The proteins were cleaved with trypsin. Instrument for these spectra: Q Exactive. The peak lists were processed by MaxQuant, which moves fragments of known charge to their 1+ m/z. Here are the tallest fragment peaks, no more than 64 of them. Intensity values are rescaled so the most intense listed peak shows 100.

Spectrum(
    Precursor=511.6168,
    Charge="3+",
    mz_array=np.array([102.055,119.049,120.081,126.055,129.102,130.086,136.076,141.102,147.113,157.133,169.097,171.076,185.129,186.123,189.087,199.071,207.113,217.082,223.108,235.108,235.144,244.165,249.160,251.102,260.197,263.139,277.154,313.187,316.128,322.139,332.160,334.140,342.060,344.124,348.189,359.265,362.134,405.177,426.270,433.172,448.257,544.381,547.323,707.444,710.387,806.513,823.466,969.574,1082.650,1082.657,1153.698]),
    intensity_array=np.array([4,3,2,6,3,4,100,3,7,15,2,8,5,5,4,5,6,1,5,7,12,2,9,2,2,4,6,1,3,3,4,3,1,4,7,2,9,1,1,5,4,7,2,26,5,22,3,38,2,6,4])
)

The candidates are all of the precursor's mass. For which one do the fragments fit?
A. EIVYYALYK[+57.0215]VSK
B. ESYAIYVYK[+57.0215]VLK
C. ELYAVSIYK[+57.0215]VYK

ESYAIYVYK[+57.0215]VLK (B). Count of matched b and y ions: 1 for A, 10 for B and 1 for C.

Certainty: very likely
Annotated peaks:
136.076  imm Y
969.574  y7
707.444  y5
806.513  y6
157.133  int. AI-CO
235.144  int. YV-CO
249.160  int. IY-CO
362.134  b3-H2O
348.189  int. YAI
544.381  y4
235.108  int. YA
147.113  y1
207.113  int. YA-CO
277.154  int. IY
1082.657  y8
433.172  b4-H2O
223.108  int. SY-CO
185.129  int. AI
199.071  b2-H2O
189.087  a2
448.257  int. VYK[+57.0215]
102.055  a1
263.139  int. YV
130.086  y1-NH3
1153.698  y9
129.102  y1-H2O
322.139  int. SYA
251.102  int. SY
260.197  y2
359.265  y3
547.323  int. VYK[+57.0215]V
217.082  b2